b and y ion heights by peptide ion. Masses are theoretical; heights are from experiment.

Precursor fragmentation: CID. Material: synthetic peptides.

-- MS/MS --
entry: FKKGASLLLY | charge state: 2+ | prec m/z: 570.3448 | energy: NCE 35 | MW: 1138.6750
Peak	MZ	relative abundance	assignment
1	182.081	3	y1
2	276.171	6	b2
3	295.165	14	y2
4	310.182	1	b6^2
5	366.724	1	b7^2
6	404.266	2	b3
7	408.249	1	y3
8	423.266	12	b8^2
9	461.287	1	b4
10	479.808	100	b9^2
11	496.811	1	y9^2
12	521.333	1	y4
13	532.324	5	b5
14	608.365	1	y5
15	619.356	2	b6
16	679.403	1	y6
17	732.440	13	b7
18	736.424	1	y7
19	845.524	33	b8
20	864.519	13	y8
21	958.608	9	b9
22	992.614	1	y9

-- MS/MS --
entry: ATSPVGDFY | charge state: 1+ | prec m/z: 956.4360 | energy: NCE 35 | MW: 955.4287
Peak	MZ	relative abundance	assignment
1	329.150	1	y2
2	357.177	1	b4
3	444.177	1	y3
4	456.245	10	b5
5	501.198	1	y4
6	513.267	2	b6
7	600.266	1	y5
8	628.294	19	b7
9	697.319	100	y6
10	775.362	43	b8
11	784.351	44	y7
12	885.399	1	y8

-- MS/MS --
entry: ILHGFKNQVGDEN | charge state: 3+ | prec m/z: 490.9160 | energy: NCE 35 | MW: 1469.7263
Peak	MZ	relative abundance	assignment
1	211.132	1	b4^2
2	227.175	3	b2
3	262.103	1	y2
4	348.713	3	b6^2
5	364.234	1	b3
6	377.130	1	y3
7	405.735	1	b7^2
8	421.256	1	b4
9	434.152	7	y4
10	452.212	1	y8^2
11	469.764	9	b8^2
12	519.298	32	b9^2
13	525.746	1	y9^2
14	533.220	2	y5
15	547.809	6	b10^2
16	554.257	1	y10^2
17	568.324	1	b5
18	605.322	22	b11^2
19	622.786	2	y11^2
20	661.279	14	y6
21	669.844	100	b12^2
22	679.328	1	y12^2
23	696.419	1	b6
24	775.322	1	y7
25	810.462	1	b7
26	903.417	1	y8
27	938.521	1	b8
28	1037.589	1	b9
29	1094.611	1	b10

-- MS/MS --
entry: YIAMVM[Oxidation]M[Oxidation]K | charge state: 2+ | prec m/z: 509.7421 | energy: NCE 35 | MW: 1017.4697
Peak	MZ	relative abundance	assignment
1	147.113	1	y1
2	277.155	26	b2
3	294.148	1	y2
4	336.150	1	y5^2
5	348.192	9	b3
6	371.668	3	y6^2
7	428.210	1	y7^2
8	441.184	8	y3
9	479.232	4	b4
10	540.252	12	y4
11	578.301	4	b5
12	671.292	14	y5
13	725.336	1	b6
14	742.330	100	y6
15	855.414	1	y7
16	872.371	2	b7

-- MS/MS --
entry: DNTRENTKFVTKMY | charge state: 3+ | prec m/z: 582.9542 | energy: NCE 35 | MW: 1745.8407
Peak	MZ	relative abundance	assignment
1	182.081	13	y1
2	221.112	1	y3^2
3	230.077	18	b2
4	244.117	1	b4^2
5	308.638	1	b5^2
6	313.122	24	y2
7	321.170	1	y5^2
8	331.125	1	b3
9	365.659	2	b6^2
10	394.704	4	y6^2
11	416.183	4	b7^2
12	441.217	12	y3
13	458.752	15	y7^2
14	480.231	9	b8^2
15	487.226	22	b4
16	509.276	5	y8^2
17	542.264	28	y4
18	553.765	31	b9^2
19	566.297	18	y9^2
20	603.299	19	b10^2
21	616.269	13	b5
22	630.818	5	y10^2
23	641.333	37	y5
24	653.823	19	b11^2
25	708.869	18	y11^2
26	717.870	100	b12^2
27	730.311	26	b6
28	759.393	11	y12^2
29	783.391	100	b13^2
30	788.401	73	y6
31	816.414	2	y13^2
32	831.359	45	b7
33	916.496	4	y7
34	959.454	22	b8
35	1017.544	1	y8
36	1106.522	2	b9
37	1205.591	5	b10
38	1306.639	1	b11
39	1434.734	1	b12